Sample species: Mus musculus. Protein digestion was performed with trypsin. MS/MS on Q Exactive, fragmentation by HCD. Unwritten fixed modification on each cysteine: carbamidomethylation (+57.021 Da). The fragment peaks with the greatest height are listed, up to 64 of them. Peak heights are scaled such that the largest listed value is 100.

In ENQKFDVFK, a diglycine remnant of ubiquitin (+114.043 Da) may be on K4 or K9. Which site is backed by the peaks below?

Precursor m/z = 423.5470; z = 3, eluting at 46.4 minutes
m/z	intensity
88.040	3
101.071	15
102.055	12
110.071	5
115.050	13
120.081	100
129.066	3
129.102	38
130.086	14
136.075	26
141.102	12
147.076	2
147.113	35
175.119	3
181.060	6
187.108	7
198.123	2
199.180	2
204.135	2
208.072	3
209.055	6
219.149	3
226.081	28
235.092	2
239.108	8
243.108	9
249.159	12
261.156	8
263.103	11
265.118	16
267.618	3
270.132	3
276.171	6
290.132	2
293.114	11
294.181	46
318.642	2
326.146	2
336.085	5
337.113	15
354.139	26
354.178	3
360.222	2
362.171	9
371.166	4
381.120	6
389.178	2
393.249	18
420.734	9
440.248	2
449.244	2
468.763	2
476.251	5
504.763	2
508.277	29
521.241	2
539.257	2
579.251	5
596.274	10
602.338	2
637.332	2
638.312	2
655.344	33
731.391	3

Position of the modification: K4. Written out: ENQK(+114.04)FDVFK. The signal assigned to y1 at 147.113, y2 at 294.181 and y5 at 655.344 is compatible with K4 and not with K9.

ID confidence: very high, 99%
What each peak is:
- y1, 147.113
- y2, 294.181
- y3, 393.249
- y4, 508.277
- y5, 655.344
- y6²⁺, 449.244
- y1-H2O, 129.102
- y1-NH3, 130.086
- y2-H2O, 276.171
- y5-H2O, 637.332
- y5-NH3, 638.312
- y7-NH3²⁺, 504.763
- b2-H2O, 226.081
- b3-H2O, 354.139
- b4-H2O, 596.274
- a1, 102.055
- internal-NQ, 243.108
- internal-FD, 263.103
- internal-FDV, 362.171
- immonium D, 88.040
- immonium Q, 101.071
- immonium F, 120.081